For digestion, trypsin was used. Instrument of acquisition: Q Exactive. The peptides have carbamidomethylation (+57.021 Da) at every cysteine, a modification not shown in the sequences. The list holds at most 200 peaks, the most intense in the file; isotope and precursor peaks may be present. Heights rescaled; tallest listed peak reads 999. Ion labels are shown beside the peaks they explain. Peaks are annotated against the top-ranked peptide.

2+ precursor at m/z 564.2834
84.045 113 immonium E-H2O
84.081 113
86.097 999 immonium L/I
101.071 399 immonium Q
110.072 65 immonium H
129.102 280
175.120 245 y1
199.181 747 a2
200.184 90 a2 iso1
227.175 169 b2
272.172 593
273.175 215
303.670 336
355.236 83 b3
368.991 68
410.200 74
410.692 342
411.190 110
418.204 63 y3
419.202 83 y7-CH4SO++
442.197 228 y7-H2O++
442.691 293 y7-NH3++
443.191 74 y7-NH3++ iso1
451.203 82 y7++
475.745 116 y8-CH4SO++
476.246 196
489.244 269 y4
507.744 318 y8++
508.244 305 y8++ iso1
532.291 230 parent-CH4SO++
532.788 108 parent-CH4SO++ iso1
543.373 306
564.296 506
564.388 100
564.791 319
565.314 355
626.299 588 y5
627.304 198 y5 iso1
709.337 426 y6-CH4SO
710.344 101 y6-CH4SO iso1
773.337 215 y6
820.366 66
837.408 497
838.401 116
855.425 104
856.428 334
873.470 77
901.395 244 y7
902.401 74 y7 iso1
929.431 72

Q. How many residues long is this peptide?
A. 9 amino acid residues.

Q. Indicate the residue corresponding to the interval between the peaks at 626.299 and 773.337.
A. A difference of 147.038 is observed; it matches methionine (M) with oxidation, residue mass 147.035.

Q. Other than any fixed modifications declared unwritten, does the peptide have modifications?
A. Yes (oxidation on M4).

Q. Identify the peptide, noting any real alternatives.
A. ILQM[+15.9949]HANER (0.99)

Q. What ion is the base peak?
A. At m/z 86.097 the ion is immonium L/I, which denotes the immonium ion of leucine or isoleucine.

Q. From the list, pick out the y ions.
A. y1, y3, y4, y5, y6, y7 and y8.

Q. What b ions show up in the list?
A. b2 and b3.